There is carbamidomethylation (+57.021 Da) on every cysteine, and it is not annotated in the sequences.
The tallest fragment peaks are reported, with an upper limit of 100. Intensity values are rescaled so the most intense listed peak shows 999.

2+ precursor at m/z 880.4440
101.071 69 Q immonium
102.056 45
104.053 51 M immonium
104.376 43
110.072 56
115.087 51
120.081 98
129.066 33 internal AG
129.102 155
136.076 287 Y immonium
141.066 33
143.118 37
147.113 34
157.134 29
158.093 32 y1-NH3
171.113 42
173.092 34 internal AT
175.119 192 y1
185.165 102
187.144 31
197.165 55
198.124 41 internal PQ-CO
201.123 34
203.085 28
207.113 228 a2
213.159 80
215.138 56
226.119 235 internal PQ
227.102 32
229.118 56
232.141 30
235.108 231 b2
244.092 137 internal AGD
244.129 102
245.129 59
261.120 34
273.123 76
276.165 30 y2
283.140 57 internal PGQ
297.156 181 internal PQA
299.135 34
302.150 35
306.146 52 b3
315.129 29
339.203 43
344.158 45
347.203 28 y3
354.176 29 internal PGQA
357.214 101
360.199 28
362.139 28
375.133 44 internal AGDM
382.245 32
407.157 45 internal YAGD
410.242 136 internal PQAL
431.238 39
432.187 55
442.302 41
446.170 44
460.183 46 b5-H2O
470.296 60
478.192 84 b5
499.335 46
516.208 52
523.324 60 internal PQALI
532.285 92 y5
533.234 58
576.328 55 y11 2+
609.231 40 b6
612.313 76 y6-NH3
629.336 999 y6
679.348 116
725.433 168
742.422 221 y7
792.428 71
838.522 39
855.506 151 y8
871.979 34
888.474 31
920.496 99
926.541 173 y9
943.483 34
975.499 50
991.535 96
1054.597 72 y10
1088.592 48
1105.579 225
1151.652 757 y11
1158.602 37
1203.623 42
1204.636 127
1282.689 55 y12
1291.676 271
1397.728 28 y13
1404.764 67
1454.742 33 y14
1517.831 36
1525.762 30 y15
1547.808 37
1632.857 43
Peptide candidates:
#1 AYAGDMPQALIPGQATR (prob. 0.99)
Modified residues: none; Chemical formula: C76H122N22O24S; Share of listed intensity explained: 57%; Backbone bonds with an ion: 14 of 16; Measured neutral mass: 1758.873 Da
Probably mixed in: KDLLSVNAQIFTAQGR (2+, m/z 880.99): y2 at 232.141, b2 at 244.129, b3 at 357.214, y3 at 360.199, y4 at 431.238, b4 at 470.296, y6 at 679.348, y8 at 920.496, y9 at 991.535, y10 at 1105.579, y11 at 1204.636, y12 at 1291.676, y13 at 1404.764

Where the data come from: The sample originates from Bordetella bronchiseptica. Conditions of this sample: material: cells; medium: Stainer-Scholte medium. The protease used was trypsin. The instrument was Q Exactive.